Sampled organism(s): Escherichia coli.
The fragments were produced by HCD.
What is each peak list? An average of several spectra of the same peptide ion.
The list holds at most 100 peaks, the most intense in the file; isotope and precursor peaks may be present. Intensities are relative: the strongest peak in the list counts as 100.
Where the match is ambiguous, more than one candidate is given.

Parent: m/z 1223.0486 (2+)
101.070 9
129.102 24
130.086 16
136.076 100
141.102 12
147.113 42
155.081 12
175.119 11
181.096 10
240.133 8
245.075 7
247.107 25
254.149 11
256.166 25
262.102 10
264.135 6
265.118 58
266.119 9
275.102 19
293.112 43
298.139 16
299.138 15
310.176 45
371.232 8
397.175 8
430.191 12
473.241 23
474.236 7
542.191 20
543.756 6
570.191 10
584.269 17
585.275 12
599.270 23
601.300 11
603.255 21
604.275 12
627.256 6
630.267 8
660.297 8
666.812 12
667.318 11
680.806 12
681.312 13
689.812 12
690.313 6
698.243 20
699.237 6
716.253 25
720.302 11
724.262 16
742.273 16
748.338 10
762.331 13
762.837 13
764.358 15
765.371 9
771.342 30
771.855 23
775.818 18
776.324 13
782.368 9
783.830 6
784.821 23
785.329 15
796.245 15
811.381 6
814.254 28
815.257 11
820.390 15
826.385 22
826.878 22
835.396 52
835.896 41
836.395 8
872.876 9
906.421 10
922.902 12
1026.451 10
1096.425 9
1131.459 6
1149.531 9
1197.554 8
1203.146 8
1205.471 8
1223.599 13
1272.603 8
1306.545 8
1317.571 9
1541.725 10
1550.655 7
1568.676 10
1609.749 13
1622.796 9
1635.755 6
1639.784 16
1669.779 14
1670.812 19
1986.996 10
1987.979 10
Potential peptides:
- EYAPAEDPGVVSVSEIYQYYK and a potassium ion in place of a proton (+37.956 Da), position not fixed by the fragments [99%]
Organism: Escherichia coli
Fragment ions:
Y immonium	136.08
a2	265.12
y14 2+	835.40
y2	310.18
b2	293.11
y1	147.11
y14 2+ 13C	835.90
int GVV	256.17
y1-H2O	129.10
y3	473.24
y14-H2O 2+	826.39
y14-H2O 2+ 13C	826.88
b2-H2O	275.10
y4-NH3	584.27
int PAE	298.14
y1-NH3	130.09
y5	764.36
y14	1669.78
y4-NH3 13C	585.28
y4	601.30
int PGV	254.15
y5 13C	765.37
y10	1317.57
y20-H2O 2+	1149.53
Q immonium	101.07
a2 13C	266.12
b12-H2O	1197.55
y14 2+ 13C2	836.40
int APA	240.13
b15-H2O	1550.66
y3 13C	474.24
y8	1131.46